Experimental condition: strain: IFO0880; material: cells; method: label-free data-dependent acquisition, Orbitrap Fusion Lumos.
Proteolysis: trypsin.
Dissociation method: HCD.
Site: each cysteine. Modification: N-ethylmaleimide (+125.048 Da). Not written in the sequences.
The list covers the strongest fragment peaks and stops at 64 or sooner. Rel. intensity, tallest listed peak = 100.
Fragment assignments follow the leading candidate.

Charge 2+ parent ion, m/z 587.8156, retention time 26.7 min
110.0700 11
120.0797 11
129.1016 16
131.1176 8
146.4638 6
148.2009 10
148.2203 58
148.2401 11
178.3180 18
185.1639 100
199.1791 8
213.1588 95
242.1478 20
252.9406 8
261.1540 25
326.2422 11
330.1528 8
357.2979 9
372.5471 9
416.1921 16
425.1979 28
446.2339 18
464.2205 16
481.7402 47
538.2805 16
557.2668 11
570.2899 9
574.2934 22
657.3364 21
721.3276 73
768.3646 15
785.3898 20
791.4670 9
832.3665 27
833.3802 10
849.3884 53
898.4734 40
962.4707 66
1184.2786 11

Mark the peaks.
261.1540: y3 +GGK
446.2339: y5 +GQ
574.2934: y6 +Q
721.3276: y7 +M[+15.9949]
849.3884: y8 +Q
425.1979: y8++
962.4707: y9 +L
481.7402: y9++
538.2805: y10++ +L
213.1588: b2 +VL
326.2422: b3 +L
129.1016: y1-H2O
557.2668: y6-NH3
785.3898: y8-CH4SO
832.3665: y8-NH3
898.4734: y9-CH4SO
185.1639: a2
242.1478: internal LQ

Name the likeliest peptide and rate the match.
VLLQM[+15.9949]QGQGGK
Probability correct: 0.99

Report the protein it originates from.
FGENESH: predicted gene_10.30 protein (FGENESH: predicted gene_10.30, A0A0K3CKX2, Rhodotorula toruloides), residues 1939 to 1949 (not unique: other genes encoding it, 2).

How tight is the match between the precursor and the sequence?
Against the calculated m/z of 587.8161, the error is -0.8 ppm.